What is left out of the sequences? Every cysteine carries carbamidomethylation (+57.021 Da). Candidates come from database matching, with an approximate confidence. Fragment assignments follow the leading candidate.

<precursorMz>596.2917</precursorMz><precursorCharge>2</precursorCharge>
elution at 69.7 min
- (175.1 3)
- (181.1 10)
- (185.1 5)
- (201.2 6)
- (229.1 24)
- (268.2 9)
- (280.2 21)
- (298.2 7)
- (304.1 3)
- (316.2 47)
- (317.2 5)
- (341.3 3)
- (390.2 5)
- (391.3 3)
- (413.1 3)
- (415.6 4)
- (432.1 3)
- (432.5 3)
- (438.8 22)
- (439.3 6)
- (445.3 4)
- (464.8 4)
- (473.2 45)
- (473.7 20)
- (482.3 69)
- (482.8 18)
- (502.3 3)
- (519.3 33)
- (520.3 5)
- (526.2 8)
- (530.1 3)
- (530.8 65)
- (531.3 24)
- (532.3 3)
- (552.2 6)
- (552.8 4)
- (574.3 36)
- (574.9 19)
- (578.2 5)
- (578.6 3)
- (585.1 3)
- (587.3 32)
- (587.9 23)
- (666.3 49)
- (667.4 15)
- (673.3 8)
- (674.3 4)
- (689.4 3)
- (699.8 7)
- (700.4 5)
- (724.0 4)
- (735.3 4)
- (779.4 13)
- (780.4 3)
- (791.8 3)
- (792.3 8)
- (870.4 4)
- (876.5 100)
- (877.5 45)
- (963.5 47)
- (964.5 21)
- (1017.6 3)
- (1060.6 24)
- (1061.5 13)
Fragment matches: y1 at 175.1; y2 at 304.1; y3 at 432.1; y4 at 519.3; y5 at 666.3; y6 at 779.4; y6++ at 390.2; y7 at 876.5; y7++ at 438.8; y8 at 963.5; y8++ at 482.3; y9 at 1060.6; y9++ at 530.8; b2 at 229.1; b3 at 316.2; b4 at 413.1; b5 at 526.2; b6 at 673.3; b9 at 1017.6; y4-NH3 at 502.3; b3-H2O at 298.2; b8-H2O at 870.4; a2 at 201.2; p-H2O++ at 587.3; y4 isotope at 520.3; y5 isotope at 667.4; b6 isotope at 674.3; y6 isotope at 780.4; y7 isotope at 877.5; y8 isotope at 964.5; y9 isotope at 1061.5
Proposed peptides: {"MPSPLFSQER": 0.99}
Elemental formula: C52H82N14O16S
Calculated monoisotopic mass: 1190.5754 Da
Explained intensity: 68%
Cleavages seen: 9 of 9
From protein: Peptidase M3A/M3B catalytic domain-containing protein (AB1Y20_004983, A0AB34J586)
Residues whose order the peaks leave open: none

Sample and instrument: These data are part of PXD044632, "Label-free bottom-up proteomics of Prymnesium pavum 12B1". Sample from Prymnesium parvum. The sample: strain: 12B1; material: lyophilized cell pellet; extract: tryptic peptides (urea/SDS lysate). Digestion: trypsin. Spectra were acquired by CID fragmentation; the instrument was Orbitrap Fusion. Fragment m/z values are accurate only to about 0.5.